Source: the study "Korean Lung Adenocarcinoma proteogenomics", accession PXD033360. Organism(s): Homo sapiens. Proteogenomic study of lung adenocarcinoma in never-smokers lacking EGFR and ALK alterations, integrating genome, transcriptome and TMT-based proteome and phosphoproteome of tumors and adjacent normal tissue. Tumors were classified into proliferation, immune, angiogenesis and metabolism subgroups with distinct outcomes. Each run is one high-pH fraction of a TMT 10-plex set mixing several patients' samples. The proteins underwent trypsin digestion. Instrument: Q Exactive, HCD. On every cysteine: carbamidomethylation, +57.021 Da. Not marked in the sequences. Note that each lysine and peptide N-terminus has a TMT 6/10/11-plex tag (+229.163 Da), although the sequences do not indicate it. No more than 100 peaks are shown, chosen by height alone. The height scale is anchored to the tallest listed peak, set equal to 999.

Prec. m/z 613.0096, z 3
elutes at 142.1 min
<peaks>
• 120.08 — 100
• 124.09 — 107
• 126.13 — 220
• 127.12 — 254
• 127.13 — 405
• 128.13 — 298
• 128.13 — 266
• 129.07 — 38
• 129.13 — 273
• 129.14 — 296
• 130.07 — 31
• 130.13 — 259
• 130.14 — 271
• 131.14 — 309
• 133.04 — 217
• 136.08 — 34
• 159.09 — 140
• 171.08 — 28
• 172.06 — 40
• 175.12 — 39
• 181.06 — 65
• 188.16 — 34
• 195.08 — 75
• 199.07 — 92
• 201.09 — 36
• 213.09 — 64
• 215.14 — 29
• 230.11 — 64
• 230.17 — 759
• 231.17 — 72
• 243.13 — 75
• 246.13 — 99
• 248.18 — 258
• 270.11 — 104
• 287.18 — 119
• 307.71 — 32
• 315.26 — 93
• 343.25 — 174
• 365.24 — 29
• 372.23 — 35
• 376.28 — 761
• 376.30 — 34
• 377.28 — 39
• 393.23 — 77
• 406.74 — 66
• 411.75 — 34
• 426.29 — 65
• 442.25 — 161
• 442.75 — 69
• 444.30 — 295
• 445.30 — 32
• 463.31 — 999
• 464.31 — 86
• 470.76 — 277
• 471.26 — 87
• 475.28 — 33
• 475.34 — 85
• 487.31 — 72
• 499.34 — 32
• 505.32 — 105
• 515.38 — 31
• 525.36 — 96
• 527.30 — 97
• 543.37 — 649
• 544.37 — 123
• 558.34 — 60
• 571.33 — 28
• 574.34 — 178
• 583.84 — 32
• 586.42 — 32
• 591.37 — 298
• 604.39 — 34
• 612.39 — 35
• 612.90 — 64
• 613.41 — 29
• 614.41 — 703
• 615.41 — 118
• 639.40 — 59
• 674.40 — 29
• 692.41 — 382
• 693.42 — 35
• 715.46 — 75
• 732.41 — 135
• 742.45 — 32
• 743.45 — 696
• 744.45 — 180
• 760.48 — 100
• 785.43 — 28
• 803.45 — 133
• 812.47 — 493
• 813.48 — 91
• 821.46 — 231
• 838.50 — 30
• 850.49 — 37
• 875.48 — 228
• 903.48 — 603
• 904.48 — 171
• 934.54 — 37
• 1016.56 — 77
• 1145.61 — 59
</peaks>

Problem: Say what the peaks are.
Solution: {"463.31": "y2", "376.28": "y1", "230.17": "whole tag", "743.45": "b5", "543.37": "b3", "903.48": "b6", "127.13": "reporter ion", "692.41": "y4", "131.14": "reporter ion", "591.37": "y3", "128.13": "reporter ion", "129.14": "reporter ion", "444.30": "b2", "129.13": "reporter ion", "130.14": "reporter ion", "128.13": "reporter ion", "130.13": "reporter ion", "127.12": "reporter ion", "821.46": "y5", "875.48": "a6", "126.13": "reporter ion", "133.04": "imm. C(cam)", "744.45": "b5 isotope", "574.34": "y3-NH3", "343.25": "b1", "904.48": "b6 isotope", "803.45": "y5-H2O", "544.37": "b3 isotope", "287.18": "y3-H2O++", "525.36": "b3-H2O", "315.26": "a1", "464.31": "y2 isotope", "1016.56": "b7", "243.13": "internal-IE", "715.46": "a5", "231.17": "whole tag isotope", "426.29": "b2-H2O", "230.11": "internal-TQ", "1145.61": "b8", "377.28": "y1 isotope", "934.54": "y6", "201.09": "internal-AE", "693.42": "y4 isotope", "445.30": "b2 isotope", "515.38": "a3", "674.40": "y4-H2O", "215.14": "internal-IE-CO"}

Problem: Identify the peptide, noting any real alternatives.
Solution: ITVAECIETQSK, probability 99%